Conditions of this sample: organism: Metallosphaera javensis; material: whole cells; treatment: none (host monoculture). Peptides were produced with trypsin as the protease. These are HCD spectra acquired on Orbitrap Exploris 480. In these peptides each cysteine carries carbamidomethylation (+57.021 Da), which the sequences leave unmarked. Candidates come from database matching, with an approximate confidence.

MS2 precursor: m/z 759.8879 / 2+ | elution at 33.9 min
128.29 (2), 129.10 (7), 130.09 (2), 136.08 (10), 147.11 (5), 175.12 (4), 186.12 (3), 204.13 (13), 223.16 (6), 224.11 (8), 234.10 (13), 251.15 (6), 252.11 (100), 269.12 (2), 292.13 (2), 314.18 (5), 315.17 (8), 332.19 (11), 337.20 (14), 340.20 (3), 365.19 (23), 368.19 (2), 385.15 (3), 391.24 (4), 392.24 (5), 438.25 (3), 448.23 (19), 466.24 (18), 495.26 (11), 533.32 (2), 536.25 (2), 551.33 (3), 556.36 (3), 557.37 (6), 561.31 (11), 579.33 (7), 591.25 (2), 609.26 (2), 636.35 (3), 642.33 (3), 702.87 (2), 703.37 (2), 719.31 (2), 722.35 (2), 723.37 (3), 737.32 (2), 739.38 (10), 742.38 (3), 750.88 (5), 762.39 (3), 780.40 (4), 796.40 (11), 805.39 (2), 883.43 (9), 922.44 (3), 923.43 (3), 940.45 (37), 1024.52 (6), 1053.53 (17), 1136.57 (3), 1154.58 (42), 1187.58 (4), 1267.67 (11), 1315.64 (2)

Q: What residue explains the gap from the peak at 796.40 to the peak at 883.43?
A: Between the peaks lies a gap of 87.03, matching serine (S), for which the residue mass is 87.03.

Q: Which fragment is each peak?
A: 147.11 y1, 204.13 y2, 332.19 y3, 495.26 y4, 642.33 y5, 739.38 y6, 796.40 y7, 883.43 y8, 940.45 y9, 1053.53 y10, 1154.58 y11, 1267.67 y12, 702.87 y13^2, 252.11 b3, 365.19 b4, 466.24 b5, 579.33 b6, 636.35 b7, 723.37 b8, 780.40 b9, 1024.52 b11, 1187.58 b12, 1315.64 b13, 129.10 y1-H2O, 130.09 y1-NH3, 186.12 y2-H2O, 314.18 y3-H2O, 315.17 y3-NH3, 722.35 y6-NH3, 922.44 y9-H2O, 923.43 y9-NH3, 1136.57 y11-H2O, 234.10 b3-H2O, 448.23 b5-H2O, 561.31 b6-H2O, 762.39 b9-H2O, 224.11 a3, 337.20 a4, 438.25 a5, 551.33 a6, 750.88 parent-H2O^2, 223.16 HI-CO internal, 251.15 HI internal, 292.13 YQ internal, 536.25 PFYQ internal, 136.08 Imm-Y, 703.37 y13^2 iso1

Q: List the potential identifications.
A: GGHITIGSGPFYQGK (very high)

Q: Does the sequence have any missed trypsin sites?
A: Zero missed sites.

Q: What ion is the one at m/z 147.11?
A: mz=147.11; ion=y1; description=the last residue (K), charge 1+

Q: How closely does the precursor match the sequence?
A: Since the calculated m/z is 759.8886, the error works out to -0.9 ppm.